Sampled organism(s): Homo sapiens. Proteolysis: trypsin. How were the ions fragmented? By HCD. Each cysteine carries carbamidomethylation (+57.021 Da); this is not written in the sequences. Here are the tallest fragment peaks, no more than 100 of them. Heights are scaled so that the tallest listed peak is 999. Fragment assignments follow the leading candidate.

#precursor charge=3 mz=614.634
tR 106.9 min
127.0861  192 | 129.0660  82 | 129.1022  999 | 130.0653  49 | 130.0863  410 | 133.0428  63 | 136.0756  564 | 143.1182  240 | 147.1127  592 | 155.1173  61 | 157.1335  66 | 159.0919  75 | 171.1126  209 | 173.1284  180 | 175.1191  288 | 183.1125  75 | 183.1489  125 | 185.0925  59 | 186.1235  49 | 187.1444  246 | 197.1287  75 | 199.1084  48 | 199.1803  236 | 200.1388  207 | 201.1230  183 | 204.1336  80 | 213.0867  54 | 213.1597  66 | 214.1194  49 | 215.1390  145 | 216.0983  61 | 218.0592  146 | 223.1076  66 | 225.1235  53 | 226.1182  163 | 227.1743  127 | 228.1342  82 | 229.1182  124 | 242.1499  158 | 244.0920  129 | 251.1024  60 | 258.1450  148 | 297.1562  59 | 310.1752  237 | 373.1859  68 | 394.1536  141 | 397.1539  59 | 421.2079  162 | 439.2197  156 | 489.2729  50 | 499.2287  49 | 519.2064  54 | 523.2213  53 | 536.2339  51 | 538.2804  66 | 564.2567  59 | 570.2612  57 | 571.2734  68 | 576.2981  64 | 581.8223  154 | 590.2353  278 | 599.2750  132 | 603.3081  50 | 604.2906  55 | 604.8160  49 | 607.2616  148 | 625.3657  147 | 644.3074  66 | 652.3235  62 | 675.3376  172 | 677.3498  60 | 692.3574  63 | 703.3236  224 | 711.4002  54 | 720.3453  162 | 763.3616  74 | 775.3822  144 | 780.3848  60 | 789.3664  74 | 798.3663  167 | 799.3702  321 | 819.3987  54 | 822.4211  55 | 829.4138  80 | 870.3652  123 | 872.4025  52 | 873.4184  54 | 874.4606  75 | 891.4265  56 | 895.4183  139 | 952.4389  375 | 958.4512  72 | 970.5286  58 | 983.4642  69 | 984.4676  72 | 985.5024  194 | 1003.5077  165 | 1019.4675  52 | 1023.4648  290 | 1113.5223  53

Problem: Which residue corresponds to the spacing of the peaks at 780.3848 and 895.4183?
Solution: Subtraction gives 115.0335, which matches the residue mass of aspartate (D) (115.0269).

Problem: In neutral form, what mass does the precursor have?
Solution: Result 1840.880 Da; calc: (m/z − 1.00728) × 3.

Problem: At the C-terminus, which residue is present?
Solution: K (lysine).

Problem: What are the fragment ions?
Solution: y(1) +K = 147.1127; y(2) +Y = 310.1752; y(3) +E = 439.2197; y(4) +V = 538.2804; y(5) +N = 652.3235; y(6) +Q = 780.3848; y(7) +D = 895.4183; y(8) +G = 952.4389; y(9) +A = 1023.4648; b(4) = 536.2339; b(5) +A = 607.2616; b(6) +I = 720.3453; y(1)-18 = 129.1022; y(1)-17 = 130.0863; y(3)-18 = 421.2079; y(6)-17 = 763.3616; b(4)-17 = 519.2064; b(5)-17 = 590.2353; b(6)-17 = 703.3236; b(8)-17 = 873.4184; internal-VAG = 228.1342; internal-AGD = 244.0920; imm. C(cam) = 133.0428; imm. Y = 136.0756

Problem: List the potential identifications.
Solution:
  [Carbamyl]-GCFKAIVAGDQNVEYK: 0.98

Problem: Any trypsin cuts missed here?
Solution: The missed-cleavage count is 1, with no cut after K4.

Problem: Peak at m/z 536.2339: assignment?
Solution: m/z 536.2339 corresponds to b(4), i.e. the first 4 residues (GCFK), charge 1+.